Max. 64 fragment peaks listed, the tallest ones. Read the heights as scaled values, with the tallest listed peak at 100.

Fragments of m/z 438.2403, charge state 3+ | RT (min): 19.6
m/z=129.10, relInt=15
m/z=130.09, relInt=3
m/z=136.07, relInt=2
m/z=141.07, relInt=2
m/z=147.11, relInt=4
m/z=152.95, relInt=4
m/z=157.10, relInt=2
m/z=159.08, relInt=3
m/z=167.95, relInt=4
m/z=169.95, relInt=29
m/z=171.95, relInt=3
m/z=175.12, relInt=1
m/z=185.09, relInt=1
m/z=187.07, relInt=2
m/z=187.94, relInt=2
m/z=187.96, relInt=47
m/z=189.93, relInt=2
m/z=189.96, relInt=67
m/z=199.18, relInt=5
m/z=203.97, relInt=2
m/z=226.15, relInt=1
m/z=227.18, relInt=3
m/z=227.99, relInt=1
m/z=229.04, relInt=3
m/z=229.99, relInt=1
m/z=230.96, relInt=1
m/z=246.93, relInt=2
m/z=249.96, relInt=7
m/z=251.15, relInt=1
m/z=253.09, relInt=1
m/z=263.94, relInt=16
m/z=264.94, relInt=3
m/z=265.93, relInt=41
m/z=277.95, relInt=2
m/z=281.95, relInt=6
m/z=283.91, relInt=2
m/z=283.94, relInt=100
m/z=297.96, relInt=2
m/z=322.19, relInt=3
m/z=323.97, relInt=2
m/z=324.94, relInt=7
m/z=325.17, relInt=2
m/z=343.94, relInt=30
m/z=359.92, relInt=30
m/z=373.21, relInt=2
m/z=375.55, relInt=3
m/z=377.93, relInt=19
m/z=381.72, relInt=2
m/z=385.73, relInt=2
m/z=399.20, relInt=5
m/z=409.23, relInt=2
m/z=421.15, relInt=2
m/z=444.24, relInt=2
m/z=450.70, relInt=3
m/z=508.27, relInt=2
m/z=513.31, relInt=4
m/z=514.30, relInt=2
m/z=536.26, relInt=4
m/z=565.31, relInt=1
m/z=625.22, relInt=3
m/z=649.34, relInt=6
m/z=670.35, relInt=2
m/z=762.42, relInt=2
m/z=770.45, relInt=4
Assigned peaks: 129.10 y1-18, 130.09 y1-17, 147.11 y1, 157.10 a2, 185.09 b2, 322.19 y6^2, 373.21 y3, 444.24 y4, 508.27 y9^2, 670.35 b6
First choice: SPLKEDAKAPEK
Assignment confidence: 90%
Theoretical neutral mass: 1311.7034 Da | Intensity explained: 6% | Backbone bonds with an ion: 6 of 11 | Source protein: Neurofilament heavy polypeptide (NEFH, P12036) | Location: 801-812 | Species: Homo sapiens | Precursor neutral mass: 1311.699 Da

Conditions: The sample under study is from Homo sapiens. The sample: material: frontal cortex; clinical group: Alzheimer's disease. The protein sample was treated with trypsin for digestion. Precursors were fragmented using HCD; instrument: Orbitrap Eclipse.